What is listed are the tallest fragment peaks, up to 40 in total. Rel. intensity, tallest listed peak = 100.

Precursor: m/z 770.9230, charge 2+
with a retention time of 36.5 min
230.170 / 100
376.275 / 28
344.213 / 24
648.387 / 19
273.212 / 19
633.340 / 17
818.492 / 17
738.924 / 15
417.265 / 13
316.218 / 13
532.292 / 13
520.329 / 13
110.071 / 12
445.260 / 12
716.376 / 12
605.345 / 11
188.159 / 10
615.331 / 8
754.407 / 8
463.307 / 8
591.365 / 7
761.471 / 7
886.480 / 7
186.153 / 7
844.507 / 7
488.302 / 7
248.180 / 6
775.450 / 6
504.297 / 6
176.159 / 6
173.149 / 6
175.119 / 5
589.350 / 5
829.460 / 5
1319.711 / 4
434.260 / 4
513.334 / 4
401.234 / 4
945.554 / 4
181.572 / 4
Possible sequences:
- [+229.1629]-NTSTM[+15.9949]IGAGSK[+229.1629], confident
Modified residues: a TMT 6/10/11-plex tag on the N-terminus, oxidation on M5 and a TMT 6/10/11-plex tag on K11
Precursor error: -1.2 ppm
Matched intensity: 72%
Bonds covered: 10 of 10
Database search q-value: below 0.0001
Order not fixed by the main ion series: none
Fragment matches: 376.275 (y1+), 463.307 (y2+), 520.329 (y3+), 591.365 (y4+), 648.387 (y5+), 761.471 (y6+), 344.213 (b1+), 445.260 (b2+), 532.292 (b3+), 633.340 (b4+), 844.507 (y7-CH4SO+), 945.554 (y8-CH4SO+), 615.331 (b4-H2O+), 716.376 (b5-CH4SO+), 829.460 (b6-CH4SO+), 886.480 (b7-CH4SO+), 316.218 (a1+), 417.265 (a2+), 504.297 (a3+), 605.345 (a4+), 738.924 (parent-CH4SO++), 230.170 (cleaved tag)

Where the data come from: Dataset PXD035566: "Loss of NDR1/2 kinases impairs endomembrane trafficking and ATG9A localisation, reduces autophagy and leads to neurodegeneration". Sampled organism(s): Mus musculus. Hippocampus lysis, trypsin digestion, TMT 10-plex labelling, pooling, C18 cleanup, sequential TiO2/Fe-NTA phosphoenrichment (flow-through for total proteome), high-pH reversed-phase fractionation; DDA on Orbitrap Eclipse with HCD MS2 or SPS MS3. The sample: strain: C57BL/6J background; material: hippocampus; time: postnatal day 20; extract: total proteome (phospho-enrichment flow-through), high-pH reversed-phase fraction; tmt mix: 5 control and 5 Ndr1/2 double knockout hippocampi; fraction: high-pH fraction 4. Protein digestion was performed with trypsin. MS instrument: Orbitrap Eclipse | fragmentation: HCD.